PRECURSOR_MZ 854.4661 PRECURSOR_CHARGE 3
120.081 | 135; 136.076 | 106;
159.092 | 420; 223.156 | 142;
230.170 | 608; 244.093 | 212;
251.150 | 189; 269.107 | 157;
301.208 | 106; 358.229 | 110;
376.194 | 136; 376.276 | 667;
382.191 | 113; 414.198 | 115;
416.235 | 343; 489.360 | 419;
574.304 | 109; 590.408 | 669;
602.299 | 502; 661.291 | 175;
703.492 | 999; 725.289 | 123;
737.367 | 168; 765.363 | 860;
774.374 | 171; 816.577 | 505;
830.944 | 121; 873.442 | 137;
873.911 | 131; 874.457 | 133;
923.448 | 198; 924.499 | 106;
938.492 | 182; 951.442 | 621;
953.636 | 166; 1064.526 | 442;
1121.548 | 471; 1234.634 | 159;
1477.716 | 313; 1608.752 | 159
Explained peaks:
y1+ 376.28
y2+ 489.36
y3+ 590.41
y4+ 703.49
y5+ 816.58
y6+ 953.64
b1+ 301.21
b2+ 416.24
b4+ 602.30
b5+ 765.36
b6+ 951.44
b7+ 1064.53
b8+ 1121.55
b9+ 1234.63
b11+ 1477.72
b12+ 1608.75
a4+ 574.30
a5+ 737.37
a6+ 923.45
int HL-CO 223.16
int QN[+0.9840] 244.09
int HL 251.15
int MH 269.11
int MHL 382.19
int GLQN[+0.9840] 414.20
immonium Y 136.08
immonium W 159.09
cleaved tag 230.17
ID: [+229.1629]-ADGEYWLGLQN[+0.9840]MHLLTLK[+229.1629] (prob. 0.65); alternatively [+229.1629]-ADGEYWLGLQ[+0.9840]NMHLLTLK[+229.1629] (prob. 0.30)
The fragments leave the site open.
Source protein: Microfibril-associated glycoprotein 4 (MFAP4, P55083); Observed mass: 2560.376 Da

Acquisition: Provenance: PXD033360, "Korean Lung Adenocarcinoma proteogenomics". Species of origin: Homo sapiens. Conditions of this sample: material: lung tissue; clinical group: never-smoker lung adenocarcinoma without EGFR or ALK alteration; extract: tryptic peptides, high-pH reversed-phase fraction, global proteome; fraction: 7. Proteins were cut into peptides with trypsin. The measurements used Q Exactive as the mass spectrometer and HCD for fragmentation.